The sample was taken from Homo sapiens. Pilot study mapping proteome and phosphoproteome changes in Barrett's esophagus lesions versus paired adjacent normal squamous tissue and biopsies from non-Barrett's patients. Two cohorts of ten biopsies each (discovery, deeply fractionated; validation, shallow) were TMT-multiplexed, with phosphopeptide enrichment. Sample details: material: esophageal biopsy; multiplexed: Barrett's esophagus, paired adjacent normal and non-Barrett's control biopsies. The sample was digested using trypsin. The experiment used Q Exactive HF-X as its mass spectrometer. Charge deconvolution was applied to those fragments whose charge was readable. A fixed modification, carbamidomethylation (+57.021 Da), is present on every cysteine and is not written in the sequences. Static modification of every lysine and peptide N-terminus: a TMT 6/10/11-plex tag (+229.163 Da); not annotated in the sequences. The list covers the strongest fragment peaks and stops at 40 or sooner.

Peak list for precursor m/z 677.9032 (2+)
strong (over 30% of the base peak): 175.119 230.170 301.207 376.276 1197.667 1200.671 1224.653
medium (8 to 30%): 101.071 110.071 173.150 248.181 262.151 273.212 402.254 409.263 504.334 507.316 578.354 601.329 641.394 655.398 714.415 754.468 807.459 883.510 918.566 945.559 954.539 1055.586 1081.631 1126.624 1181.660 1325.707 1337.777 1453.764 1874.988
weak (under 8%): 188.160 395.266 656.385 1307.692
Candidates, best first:
1. AWNLHQK 0.98
Modified residues: only the fixed ones
Theoretical neutral mass: 1353.7923 Da
Protein match: D-glutamate cyclase, mitochondrial (DGLUCY, Q7Z3D6)
Residues: 379-385
Organism: Homo sapiens
Peak annotations: {"y1+": 376.276, "y2+": 504.334, "y3+": 641.394, "b1+": 301.207, "b3+": 601.329, "b4+": 714.415, "a1+": 273.212, "imm(Q)": 101.071, "imm(H)": 110.071, "whole tag": 230.170}